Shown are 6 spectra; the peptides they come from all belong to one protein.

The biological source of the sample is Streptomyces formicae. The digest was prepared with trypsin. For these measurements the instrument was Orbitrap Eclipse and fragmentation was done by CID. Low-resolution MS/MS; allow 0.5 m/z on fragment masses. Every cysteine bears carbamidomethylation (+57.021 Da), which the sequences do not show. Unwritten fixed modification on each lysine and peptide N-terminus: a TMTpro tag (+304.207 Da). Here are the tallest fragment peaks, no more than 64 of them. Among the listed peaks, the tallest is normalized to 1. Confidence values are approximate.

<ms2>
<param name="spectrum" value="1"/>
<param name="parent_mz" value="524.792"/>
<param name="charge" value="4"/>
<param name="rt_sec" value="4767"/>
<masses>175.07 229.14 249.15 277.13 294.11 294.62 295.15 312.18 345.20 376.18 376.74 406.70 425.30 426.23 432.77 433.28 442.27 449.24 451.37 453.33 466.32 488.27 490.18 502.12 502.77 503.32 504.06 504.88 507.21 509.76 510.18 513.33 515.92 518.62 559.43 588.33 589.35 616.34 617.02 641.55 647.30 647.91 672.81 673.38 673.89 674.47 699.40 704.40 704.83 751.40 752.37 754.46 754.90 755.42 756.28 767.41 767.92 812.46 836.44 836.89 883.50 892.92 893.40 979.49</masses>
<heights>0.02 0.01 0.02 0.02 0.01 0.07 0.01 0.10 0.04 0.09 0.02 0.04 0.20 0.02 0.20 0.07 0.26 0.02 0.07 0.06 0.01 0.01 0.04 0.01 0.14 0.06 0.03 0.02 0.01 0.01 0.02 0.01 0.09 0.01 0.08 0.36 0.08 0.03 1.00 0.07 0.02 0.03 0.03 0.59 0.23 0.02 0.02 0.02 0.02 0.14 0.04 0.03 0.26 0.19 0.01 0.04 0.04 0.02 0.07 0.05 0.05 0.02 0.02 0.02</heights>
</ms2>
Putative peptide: RLDTDVIDLYYLHR
Conf.: 99%
Alternatives: none
Marked peaks: 617.02 -> b8++ | 673.38 -> b9++ | 588.33 -> y4 | 754.90 -> b10++ | 425.30 -> y3 | 432.77 -> y6++ | 502.77 -> b6++ | 751.40 -> y5 | 312.18 -> y2 | 376.18 -> y5++ | 559.43 -> b7++ | 589.35 -> y4 13C | 836.44 -> b11++ | 433.28 -> a1 | 453.33 -> b5++ | 345.20 -> b3++ | 752.37 -> y5 13C | 490.18 -> y7++ | 426.23 -> y3 13C | 704.40 -> y11++

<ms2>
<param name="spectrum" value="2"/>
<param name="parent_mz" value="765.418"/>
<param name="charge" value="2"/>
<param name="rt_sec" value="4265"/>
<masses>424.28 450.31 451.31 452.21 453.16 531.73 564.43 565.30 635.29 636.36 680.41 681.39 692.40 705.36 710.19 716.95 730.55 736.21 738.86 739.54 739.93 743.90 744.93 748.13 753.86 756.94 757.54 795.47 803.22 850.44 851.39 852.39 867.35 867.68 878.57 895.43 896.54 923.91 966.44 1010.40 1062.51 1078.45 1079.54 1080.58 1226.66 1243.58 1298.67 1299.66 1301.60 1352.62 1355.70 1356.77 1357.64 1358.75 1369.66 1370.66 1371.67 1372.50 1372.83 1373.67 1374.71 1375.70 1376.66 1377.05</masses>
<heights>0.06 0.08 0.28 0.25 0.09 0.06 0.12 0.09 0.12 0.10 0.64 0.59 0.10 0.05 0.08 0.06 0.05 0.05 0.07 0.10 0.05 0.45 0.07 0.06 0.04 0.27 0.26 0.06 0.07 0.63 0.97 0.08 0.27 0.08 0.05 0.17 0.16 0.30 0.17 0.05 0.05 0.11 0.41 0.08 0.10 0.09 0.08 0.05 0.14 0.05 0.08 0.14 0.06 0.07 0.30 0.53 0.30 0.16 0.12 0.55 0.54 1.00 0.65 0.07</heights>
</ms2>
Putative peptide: FIDNTPSYIR
Conf.: 99%
Alternatives: none
Marked peaks: 680.41 -> b3 | 850.44 -> y7 | 1079.54 -> b7 | 451.31 -> y3 | 895.43 -> b5 | 635.29 -> y5 | 1078.45 -> y9 | 1080.58 -> b7 13C | 1355.70 -> b9 | 424.28 -> a1 | 1062.51 -> b7-NH3 | 878.57 -> b5-NH3

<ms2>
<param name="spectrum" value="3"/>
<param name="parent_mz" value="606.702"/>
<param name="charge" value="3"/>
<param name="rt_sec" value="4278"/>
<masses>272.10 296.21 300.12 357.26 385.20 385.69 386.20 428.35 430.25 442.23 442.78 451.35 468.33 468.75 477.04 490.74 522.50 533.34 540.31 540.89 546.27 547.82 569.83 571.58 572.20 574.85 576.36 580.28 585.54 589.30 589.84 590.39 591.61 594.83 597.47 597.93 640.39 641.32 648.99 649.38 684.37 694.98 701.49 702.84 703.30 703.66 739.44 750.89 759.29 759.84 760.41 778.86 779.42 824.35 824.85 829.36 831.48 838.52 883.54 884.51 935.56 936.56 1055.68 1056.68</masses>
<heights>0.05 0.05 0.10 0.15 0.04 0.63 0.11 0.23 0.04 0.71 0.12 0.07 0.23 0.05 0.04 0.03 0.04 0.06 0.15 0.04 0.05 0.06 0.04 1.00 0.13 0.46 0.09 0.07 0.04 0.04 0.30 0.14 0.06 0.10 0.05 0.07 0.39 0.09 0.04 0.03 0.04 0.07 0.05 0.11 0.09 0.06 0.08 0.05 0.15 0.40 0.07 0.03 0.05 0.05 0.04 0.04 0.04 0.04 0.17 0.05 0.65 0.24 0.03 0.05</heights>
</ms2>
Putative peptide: ATVHGLPVVPIPGTR
Conf.: 99%
Alternatives: none
Marked peaks: 442.23 -> b6++ | 935.56 -> y9 | 385.69 -> b5++ | 640.39 -> y6 | 589.84 -> b9++ | 936.56 -> y9 13C | 468.33 -> y9++ | 883.54 -> b6 | 357.26 -> b4++ | 540.31 -> b8++ | 576.36 -> b3 | 641.32 -> y6 13C | 739.44 -> y7 | 694.98 -> b11++ | 884.51 -> b6 13C | 838.52 -> y8 | 430.25 -> y4

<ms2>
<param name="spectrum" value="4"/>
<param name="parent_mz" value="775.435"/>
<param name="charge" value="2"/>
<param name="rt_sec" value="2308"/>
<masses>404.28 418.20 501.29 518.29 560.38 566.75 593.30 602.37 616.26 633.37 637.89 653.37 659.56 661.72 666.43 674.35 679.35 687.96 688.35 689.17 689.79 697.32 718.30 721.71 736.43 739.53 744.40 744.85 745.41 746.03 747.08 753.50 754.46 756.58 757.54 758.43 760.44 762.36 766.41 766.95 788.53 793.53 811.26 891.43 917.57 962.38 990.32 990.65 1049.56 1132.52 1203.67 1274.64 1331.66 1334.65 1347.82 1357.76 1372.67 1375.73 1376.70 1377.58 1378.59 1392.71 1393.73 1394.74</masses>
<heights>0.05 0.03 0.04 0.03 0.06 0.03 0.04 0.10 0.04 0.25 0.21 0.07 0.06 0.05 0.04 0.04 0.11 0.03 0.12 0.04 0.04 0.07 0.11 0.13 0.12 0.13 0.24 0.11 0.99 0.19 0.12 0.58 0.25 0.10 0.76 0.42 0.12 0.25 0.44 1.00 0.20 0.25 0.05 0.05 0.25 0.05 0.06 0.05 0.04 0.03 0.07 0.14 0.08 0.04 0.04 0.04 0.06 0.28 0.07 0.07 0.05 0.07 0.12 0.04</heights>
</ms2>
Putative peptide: VRVEENTAATR
Conf.: 99%
Alternatives: none
Marked peaks: 766.41 -> p-H2O++ | 1375.73 -> b10 | 762.36 -> y7 | 917.57 -> b5 | 633.37 -> y6 | 744.40 -> y7-H2O | 637.89 -> b9++ | 788.53 -> b4 | 1274.64 -> b9 | 688.35 -> b10++ | 760.44 -> a4 | 602.37 -> b8++ | 1376.70 -> b10 13C | 1203.67 -> b8 | 560.38 -> b2 | 659.56 -> b3 | 404.28 -> b1 | 891.43 -> y8 | 616.26 -> y6-NH3 | 1347.82 -> a10 | 1357.76 -> b10-H2O | 501.29 -> y5-H2O | 418.20 -> y4 | 1132.52 -> b7

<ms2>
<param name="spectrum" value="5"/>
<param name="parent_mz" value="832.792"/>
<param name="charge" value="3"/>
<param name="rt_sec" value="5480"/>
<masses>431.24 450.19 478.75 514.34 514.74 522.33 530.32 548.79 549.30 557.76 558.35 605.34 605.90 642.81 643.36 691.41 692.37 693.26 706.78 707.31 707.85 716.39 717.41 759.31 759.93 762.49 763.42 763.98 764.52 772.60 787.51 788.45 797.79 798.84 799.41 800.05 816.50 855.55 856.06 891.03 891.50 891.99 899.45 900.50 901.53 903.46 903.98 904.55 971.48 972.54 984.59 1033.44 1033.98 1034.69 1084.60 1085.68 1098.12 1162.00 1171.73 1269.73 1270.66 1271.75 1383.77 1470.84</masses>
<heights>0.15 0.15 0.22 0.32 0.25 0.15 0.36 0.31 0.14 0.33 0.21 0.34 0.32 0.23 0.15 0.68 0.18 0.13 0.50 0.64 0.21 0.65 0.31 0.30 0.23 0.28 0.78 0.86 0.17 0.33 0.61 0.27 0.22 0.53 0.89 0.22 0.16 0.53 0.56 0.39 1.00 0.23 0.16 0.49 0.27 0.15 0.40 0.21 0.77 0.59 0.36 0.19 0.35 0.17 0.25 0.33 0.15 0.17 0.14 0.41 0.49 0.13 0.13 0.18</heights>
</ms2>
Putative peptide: TVADAHGASLGQIALAWVQQR
Conf.: 99%
Alternatives: none
Marked peaks: 763.42 -> b13++ | 971.48 -> y8 | 691.41 -> b4 | 716.39 -> y5 | 707.31 -> b12++ | 787.51 -> y6 | 972.54 -> y8 13C | 798.84 -> b14++ | 855.55 -> b15++ | 900.50 -> y7 | 1269.73 -> y11 | 903.98 -> y17++ | 891.03 -> b16++ | 530.32 -> y4 | 1033.98 -> b18++ | 557.76 -> b9++ | 514.34 -> b8++ | 717.41 -> y5 13C | 762.49 -> b5 | 901.53 -> y7 13C | 788.45 -> y6 13C | 1084.60 -> y9 | 642.81 -> b11++ | 478.75 -> b7++ | 692.37 -> b4 13C | 1162.00 -> b20++ | 899.45 -> b6 | 431.24 -> y3 | 450.19 -> b6++

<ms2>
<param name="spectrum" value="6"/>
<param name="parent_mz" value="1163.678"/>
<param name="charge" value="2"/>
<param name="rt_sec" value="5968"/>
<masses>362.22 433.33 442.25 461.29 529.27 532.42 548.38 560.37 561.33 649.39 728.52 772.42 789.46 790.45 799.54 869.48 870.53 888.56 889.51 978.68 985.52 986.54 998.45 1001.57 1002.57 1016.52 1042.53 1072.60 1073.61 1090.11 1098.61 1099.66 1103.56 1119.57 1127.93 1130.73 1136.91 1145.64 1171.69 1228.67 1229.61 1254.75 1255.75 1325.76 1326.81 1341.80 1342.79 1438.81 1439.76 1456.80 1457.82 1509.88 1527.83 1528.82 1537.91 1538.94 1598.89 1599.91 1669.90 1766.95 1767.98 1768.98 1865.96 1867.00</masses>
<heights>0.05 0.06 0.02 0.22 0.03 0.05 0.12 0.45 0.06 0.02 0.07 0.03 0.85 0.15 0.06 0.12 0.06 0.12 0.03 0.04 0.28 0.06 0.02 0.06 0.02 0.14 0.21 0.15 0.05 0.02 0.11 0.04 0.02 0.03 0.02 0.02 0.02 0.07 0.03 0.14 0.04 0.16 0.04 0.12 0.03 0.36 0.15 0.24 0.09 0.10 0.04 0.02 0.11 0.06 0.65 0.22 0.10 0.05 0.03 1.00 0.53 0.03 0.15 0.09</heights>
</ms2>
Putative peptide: GVVPAAADLGVALVPYSPLGR
Conf.: 99%
Alternatives: none
Marked peaks: 1766.95 -> y18 | 789.46 -> y7 | 1537.91 -> b14 | 1767.98 -> y18 13C | 560.37 -> b3 | 1341.80 -> y13 | 985.52 -> b8 | 1438.81 -> b13 | 461.29 -> b2 | 1538.94 -> b14 13C | 1254.75 -> b11 | 1072.60 -> y10 | 1865.96 -> y19 | 1342.79 -> y13 13C | 790.45 -> y7 13C | 1228.67 -> y12 | 888.56 -> y8 | 1325.76 -> b12 | 1098.61 -> b9 | 1527.83 -> y15 | 1598.89 -> y16 | 1456.80 -> y14 | 728.52 -> b5 | 433.33 -> a2 | 799.54 -> b6 | 986.54 -> b8 13C | 1001.57 -> y9 | 1528.82 -> y15 13C | 561.33 -> b3 13C | 362.22 -> b1 | 1073.61 -> y10 13C | 1599.91 -> y16 13C | 532.42 -> a3 | 1229.61 -> y12 13C | 1099.66 -> b9 13C | 1255.75 -> b11 13C | 1457.82 -> y14 13C | 772.42 -> y7-NH3 | 1326.81 -> b12 13C | 1669.90 -> y17 | 529.27 -> y5 | 1171.69 -> y11 | 889.51 -> y8 13C | 442.25 -> y4 | 1002.57 -> y9 13C

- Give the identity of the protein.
  Aldo-keto reductase (KY5_2459c, A0A291Q7M1).

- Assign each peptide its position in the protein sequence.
  FIDNTPSYIR (115-124), RLDTDVIDLYYLHR (133-146), GVVPAAADLGVALVPYSPLGR (208-228), TVADAHGASLGQIALAWVQQR (271-291), ATVHGLPVVPIPGTR (292-306), VRVEENTAATR (309-319).

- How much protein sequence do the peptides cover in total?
  Sequence coverage is 26% (92 of 357 residues).